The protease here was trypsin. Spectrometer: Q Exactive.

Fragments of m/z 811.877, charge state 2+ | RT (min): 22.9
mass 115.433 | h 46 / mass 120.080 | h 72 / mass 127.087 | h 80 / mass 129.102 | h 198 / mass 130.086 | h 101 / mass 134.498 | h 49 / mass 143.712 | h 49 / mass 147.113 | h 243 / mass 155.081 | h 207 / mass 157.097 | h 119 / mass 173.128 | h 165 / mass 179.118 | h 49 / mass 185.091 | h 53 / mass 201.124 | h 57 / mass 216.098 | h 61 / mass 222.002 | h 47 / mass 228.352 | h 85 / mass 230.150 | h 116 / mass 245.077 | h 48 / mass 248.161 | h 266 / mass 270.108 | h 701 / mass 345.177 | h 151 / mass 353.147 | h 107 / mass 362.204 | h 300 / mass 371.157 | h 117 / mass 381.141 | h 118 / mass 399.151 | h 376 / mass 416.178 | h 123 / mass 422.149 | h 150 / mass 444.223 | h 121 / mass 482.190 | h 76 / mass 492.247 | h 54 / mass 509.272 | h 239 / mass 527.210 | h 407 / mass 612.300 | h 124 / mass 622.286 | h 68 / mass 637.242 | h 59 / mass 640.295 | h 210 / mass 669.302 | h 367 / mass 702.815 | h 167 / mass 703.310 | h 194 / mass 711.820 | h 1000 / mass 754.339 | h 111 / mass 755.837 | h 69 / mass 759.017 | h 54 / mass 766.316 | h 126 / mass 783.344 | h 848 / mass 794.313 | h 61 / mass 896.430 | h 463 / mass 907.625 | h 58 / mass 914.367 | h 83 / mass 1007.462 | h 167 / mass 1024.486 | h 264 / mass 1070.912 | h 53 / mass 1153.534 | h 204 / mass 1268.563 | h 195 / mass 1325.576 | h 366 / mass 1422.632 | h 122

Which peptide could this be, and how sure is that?
LSPGDEQINC[Carbamidomethyl]FNTK
Posterior probability: 0.99

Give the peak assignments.
y12^2 = 711.820, y6 = 783.344, int. PGD = 270.108, y7 = 896.430, int. PGDEQ = 527.210, int. PGDE = 399.151, y5 = 669.302, y11 = 1325.576, y3 = 362.204, y2 = 248.161, y8 = 1024.486, y1 = 147.113, y4 = 509.272, int. PGDEQI = 640.295, int. PG = 155.081, y9 = 1153.534, y1-18 = 129.102, y10 = 1268.563, y12-17^2 = 703.310, y8-17 = 1007.462, y12-18^2 = 702.815, a2 = 173.128, y3-17 = 345.177, int. NC[Carbamidomethyl]F = 422.149, y6-17 = 766.316, y12 = 1422.632, int. SP-28 = 157.097, y2-18 = 230.150, y1-17 = 130.086, int. PG-28 = 127.087, F immonium = 120.080, int. NT = 216.098, b2 = 201.124, y4-17 = 492.247, int. SP = 185.091, int. DE = 245.077